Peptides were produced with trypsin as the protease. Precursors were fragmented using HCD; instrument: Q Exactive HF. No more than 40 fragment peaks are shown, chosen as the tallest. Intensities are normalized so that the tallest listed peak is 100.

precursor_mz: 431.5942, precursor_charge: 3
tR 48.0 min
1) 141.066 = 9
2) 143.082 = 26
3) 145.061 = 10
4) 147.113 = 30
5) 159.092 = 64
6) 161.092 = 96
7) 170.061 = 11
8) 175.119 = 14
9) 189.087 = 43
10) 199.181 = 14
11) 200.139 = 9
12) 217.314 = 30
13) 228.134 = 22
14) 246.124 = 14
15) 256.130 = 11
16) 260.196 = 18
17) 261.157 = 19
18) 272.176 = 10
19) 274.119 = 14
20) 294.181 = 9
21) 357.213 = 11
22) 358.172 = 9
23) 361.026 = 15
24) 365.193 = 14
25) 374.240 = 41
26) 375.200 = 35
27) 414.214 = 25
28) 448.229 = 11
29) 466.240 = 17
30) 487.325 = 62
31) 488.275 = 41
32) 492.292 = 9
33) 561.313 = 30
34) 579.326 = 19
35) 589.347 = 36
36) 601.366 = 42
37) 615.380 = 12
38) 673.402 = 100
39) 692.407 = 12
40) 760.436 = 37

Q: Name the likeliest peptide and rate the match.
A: NLHTLILINNK [99%]

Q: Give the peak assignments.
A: 147.11 y1 | 261.16 y2 | 375.20 y3 | 601.37 y5 | 228.13 b2 | 365.19 b3 | 466.24 b4 | 579.33 b5 | 692.41 b6 | 358.17 y3-NH3 | 448.23 b4-H2O | 561.31 b5-H2O | 200.14 a2

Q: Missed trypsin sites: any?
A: Zero.